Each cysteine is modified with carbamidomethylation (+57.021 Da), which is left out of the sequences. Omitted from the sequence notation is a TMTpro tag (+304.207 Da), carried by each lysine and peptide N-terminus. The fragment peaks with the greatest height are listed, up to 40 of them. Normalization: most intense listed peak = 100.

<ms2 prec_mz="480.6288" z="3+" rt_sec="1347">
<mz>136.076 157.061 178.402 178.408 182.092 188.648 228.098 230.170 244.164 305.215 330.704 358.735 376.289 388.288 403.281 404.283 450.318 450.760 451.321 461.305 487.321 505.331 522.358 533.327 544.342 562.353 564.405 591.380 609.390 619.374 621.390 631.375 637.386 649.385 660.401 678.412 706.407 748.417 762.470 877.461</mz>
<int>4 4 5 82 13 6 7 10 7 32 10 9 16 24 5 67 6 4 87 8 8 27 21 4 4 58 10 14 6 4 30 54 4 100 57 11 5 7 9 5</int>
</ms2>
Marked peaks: -
Leading candidate: not identified
Observed mass: 1438.865 Da

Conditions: organism=Homo sapiens. Enzymatic digestion was performed using trypsin. Spectra were acquired by HCD fragmentation; the instrument was Orbitrap Fusion Lumos.